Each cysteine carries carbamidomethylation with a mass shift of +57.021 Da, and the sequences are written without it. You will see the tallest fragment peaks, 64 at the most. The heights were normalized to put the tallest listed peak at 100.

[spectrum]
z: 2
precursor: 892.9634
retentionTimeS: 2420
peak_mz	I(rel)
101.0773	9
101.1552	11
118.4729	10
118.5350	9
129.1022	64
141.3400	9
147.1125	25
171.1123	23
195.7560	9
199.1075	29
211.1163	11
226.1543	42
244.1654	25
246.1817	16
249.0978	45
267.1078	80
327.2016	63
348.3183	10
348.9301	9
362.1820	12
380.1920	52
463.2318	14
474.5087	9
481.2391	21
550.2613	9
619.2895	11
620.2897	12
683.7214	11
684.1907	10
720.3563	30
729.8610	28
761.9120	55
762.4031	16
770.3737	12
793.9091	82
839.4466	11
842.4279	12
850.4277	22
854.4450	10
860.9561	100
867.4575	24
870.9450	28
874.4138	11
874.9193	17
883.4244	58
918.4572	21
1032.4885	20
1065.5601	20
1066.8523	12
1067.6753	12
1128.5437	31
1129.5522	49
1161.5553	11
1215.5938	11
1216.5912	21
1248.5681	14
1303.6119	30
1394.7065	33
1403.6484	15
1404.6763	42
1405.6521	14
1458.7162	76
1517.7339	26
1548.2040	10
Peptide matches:
  TPKPLSENPTPM[Oxidation]ETVK [90%]
Modified residues: oxidation on M12
Formula: C77H129N19O27S
Calculated monoisotopic mass: 1783.9026 Da
Error: +5.4 ppm
Bond coverage: 10 of 15
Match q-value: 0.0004
Source protein: Uncharacterized protein (AXG93_3017s1510, A0A176WGM4)
Position in protein: 131-146
Species: Marchantia polymorpha
Observed mass: 1783.912 Da
Peak assignments: p-CH4SO++ = 860.96 | y14++ = 793.91 | y13 = 1458.72 | y1-H2O = 129.10 | b3 = 327.20 | y14-CH4SO++ = 761.91 | y13-CH4SO = 1394.71 | y6 = 720.36 | b2 = 199.11 | y13++ = 729.86 | y1 = 147.11 | b8 = 867.46 | a2 = 171.11 | b8-NH3 = 850.43 | y8 = 918.46 | y9 = 1032.49 | b10 = 1065.56 | y2 = 246.18 | y11 = 1248.57 | y15++ = 842.43 | b14++ = 770.37 | y10 = 1161.56

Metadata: Origin (species): Marchantia polymorpha. Conditions of this sample: run type: fraction series; material: thallus with rhizoids; pooled conditions: Tak-1, Tak-2, Mpfer-1, Mpmri-1; extract: strong cation exchange fractionation; fraction: SCX fraction 6. The proteins underwent trypsin digestion. These are HCD spectra acquired on Q Exactive Plus.